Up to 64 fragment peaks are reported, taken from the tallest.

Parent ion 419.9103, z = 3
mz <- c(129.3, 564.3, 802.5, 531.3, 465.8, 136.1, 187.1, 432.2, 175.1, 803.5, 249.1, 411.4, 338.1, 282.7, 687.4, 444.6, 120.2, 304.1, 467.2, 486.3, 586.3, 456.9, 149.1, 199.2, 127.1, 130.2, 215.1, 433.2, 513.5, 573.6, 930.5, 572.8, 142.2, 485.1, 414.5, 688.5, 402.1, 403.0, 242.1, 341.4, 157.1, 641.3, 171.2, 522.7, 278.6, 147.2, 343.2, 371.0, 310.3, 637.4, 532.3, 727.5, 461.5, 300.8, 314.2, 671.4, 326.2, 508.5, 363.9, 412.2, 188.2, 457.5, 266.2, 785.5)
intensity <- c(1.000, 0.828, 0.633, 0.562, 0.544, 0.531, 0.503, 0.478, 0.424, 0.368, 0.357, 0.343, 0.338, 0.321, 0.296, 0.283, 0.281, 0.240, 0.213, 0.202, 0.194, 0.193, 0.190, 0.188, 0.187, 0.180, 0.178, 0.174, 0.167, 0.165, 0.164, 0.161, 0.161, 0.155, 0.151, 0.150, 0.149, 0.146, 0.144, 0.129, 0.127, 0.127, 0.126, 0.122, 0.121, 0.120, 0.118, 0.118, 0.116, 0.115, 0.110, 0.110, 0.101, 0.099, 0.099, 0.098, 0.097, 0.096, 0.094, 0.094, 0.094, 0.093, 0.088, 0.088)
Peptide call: ITLKDGVVQER 99%
Error: +0.2 ppm
Backbone bonds with an ion: 9 of 10
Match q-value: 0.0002
Annotation: 802.5 -> y7+, 531.3 -> y4+, 465.8 -> y8++, 187.1 -> a2+, 432.2 -> y3+, 175.1 -> y1+, 803.5 -> y7+ M+1, 687.4 -> y6+, 304.1 -> y2+, 215.1 -> b2+, 433.2 -> y3+ M+1, 930.5 -> y8+, 572.8 -> y10++, 688.5 -> y6+ M+1, 157.1 -> y1-H2O+, 522.7 -> y9++, 532.3 -> y4+ M+1, 727.5 -> b7+, 266.2 -> y4++

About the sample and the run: Sample: Methylorubrum extorquens PA1. Sample conditions: strain: PA1; material: bacterial cells; setting: in planta (Arabidopsis thaliana phyllosphere). Peptides were generated by digestion with trypsin. Tandem mass spectra were obtained on Orbitrap Fusion by means of HCD fragmentation. MS2 resolution: low (0.5 m/z tolerance).